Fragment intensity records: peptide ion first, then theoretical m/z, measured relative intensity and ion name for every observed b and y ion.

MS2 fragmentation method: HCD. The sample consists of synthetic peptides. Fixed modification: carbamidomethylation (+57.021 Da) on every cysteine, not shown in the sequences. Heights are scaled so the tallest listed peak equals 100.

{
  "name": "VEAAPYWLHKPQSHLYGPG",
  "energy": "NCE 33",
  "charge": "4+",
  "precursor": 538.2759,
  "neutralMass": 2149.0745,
  "peak_mz": [173.092, 229.118, 230.114, 300.155, 371.193, 393.177, 478.235, 506.261, 542.283, 593.970, 610.812, 643.320, 646.843, 667.354, 760.394, 841.926, 890.452, 955.463, 1083.558, 1220.617],
  "relInt": [100, 58, 53, 24, 7, 6, 4, 3, 5, 21, 7, 3, 4, 8, 17, 9, 17, 20, 6, 3],
  "ann": ["y2", "b2", "y3", "b3", "b4", "y4", "y9 2+", "y5", "y10 2+", "y15 3+", "y11 2+", "y6", "b11 2+", "y12 2+", "y13 2+", "y14 2+", "y15 2+", "y9", "y10", "y11"]
}

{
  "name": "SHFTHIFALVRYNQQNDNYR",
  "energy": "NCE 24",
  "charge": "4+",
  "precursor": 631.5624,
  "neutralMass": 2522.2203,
  "peak_mz": [225.098, 305.640, 362.182, 372.167, 435.716, 452.225, 471.235, 567.252, 572.299, 577.311, 600.964, 610.273, 681.295, 684.345, 685.813, 691.341, 718.028, 723.357, 735.348, 767.050, 791.890, 827.408, 900.942, 957.484],
  "relInt": [28, 21, 39, 6, 29, 9, 18, 6, 6, 4, 16, 59, 14, 8, 7, 6, 9, 7, 18, 47, 27, 76, 100, 8],
  "ann": ["b2", "b5 2+", "b6 2+", "b3", "b7 2+", "y3", "b8 2+", "y4", "b14 3+", "b10 2+", "y14 3+", "b5", "y5", "y16 3+", "y10 2+", "b17 3+", "y17 3+", "b6", "y11 2+", "y18 3+", "y12 2+", "y13 2+", "y14 2+", "y15 2+"]
}

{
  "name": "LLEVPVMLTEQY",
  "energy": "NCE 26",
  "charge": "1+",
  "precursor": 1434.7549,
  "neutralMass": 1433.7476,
  "peak_mz": [182.081, 227.175, 310.140, 356.218, 439.182, 455.286, 540.230, 552.339, 651.408, 653.314, 782.448, 784.355, 895.532, 980.476, 996.580, 1079.544, 1125.622, 1208.587, 1253.681],
  "relInt": [1, 3, 3, 9, 1, 12, 4, 6, 11, 13, 29, 16, 36, 100, 19, 12, 16, 2, 20],
  "ann": ["y1", "b2", "y2", "b3", "y3", "b4", "y4", "b5", "b6", "y5", "b7", "y6", "b8", "y8", "b9", "y9", "b10", "y10", "b11"]
}

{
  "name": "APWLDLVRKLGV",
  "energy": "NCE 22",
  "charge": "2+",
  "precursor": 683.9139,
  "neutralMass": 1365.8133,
  "peak_mz": [169.097, 288.192, 355.176, 416.287, 468.261, 540.322, 572.388, 583.287, 596.864, 599.869, 625.374, 648.395, 671.456, 696.372, 784.540, 899.567, 951.541, 1012.651, 1079.636, 1198.731],
  "relInt": [7, 8, 13, 10, 12, 18, 12, 21, 100, 47, 34, 36, 13, 8, 19, 22, 5, 11, 5, 7],
  "ann": ["b2", "y3", "b3", "y4", "b4", "b9 2+", "y5", "b5", "b10 2+", "y10 2+", "b11 2+", "y11 2+", "y6", "b6", "y7", "y8", "b8", "y9", "b9", "y10"]
}

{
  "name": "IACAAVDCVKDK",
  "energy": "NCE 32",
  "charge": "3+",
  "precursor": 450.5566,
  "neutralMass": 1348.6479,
  "peak_mz": [147.113, 185.128, 262.140, 325.171, 345.159, 382.684, 390.235, 416.196, 432.218, 467.737, 487.233, 489.303, 503.255, 583.271, 618.789, 649.334, 764.361, 863.429, 934.466, 1005.503],
  "relInt": [14, 43, 26, 6, 11, 10, 36, 5, 24, 26, 4, 16, 27, 40, 25, 42, 100, 66, 90, 61],
  "ann": ["y1", "b2", "y2", "y5 2+", "b3", "y6 2+", "y3", "b4", "y7 2+", "y8 2+", "b5", "y4", "y9 2+", "y10 2+", "y11 2+", "y5", "y6", "y7", "y8", "y9"]
}

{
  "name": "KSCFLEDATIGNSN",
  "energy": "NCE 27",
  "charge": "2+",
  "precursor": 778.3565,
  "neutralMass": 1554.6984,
  "peak_mz": [133.061, 216.134, 220.093, 334.136, 376.165, 391.157, 504.241, 523.233, 526.740, 583.282, 605.289, 611.792, 636.317, 712.330, 765.360, 791.353, 880.387, 920.396, 951.424, 1052.472, 1165.556, 1222.577, 1336.620, 1423.652],
  "relInt": [28, 5, 91, 17, 6, 51, 35, 15, 6, 4, 19, 11, 30, 68, 36, 6, 21, 5, 41, 72, 100, 28, 19, 5],
  "ann": ["y1", "b2", "y2", "y3", "b3", "y4", "y5", "b4", "b9 2+", "b10 2+", "y6", "b11 2+", "b5", "b13 2+", "b6", "y8", "b7", "y9", "b8", "b9", "b10", "b11", "b12", "b13"]
}

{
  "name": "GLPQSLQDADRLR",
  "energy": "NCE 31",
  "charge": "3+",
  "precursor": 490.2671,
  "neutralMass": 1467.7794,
  "peak_mz": [171.113, 175.119, 222.656, 288.203, 315.688, 373.201, 437.230, 444.304, 493.773, 537.289, 601.318, 630.368, 649.844, 745.395, 873.454, 1073.570],
  "relInt": [6, 4, 3, 1, 14, 1, 3, 6, 6, 69, 47, 3, 100, 1, 1, 1],
  "ann": ["b2", "y1", "y3 2+", "y2", "y5 2+", "y6 2+", "y7 2+", "y3", "y8 2+", "y9 2+", "y10 2+", "y5", "y11 2+", "y6", "y7", "y9"]
}

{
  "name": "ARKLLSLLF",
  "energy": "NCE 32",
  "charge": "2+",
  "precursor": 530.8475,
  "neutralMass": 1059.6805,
  "peak_mz": [166.086, 228.146, 279.170, 291.708, 335.224, 356.240, 391.766, 448.308, 469.325, 582.409, 669.441, 782.525, 895.609],
  "relInt": [46, 3, 46, 4, 7, 3, 48, 27, 10, 32, 22, 100, 25],
  "ann": ["y1", "b2", "y2", "b5 2+", "b6 2+", "b3", "b7 2+", "b8 2+", "b4", "b5", "b6", "b7", "b8"]
}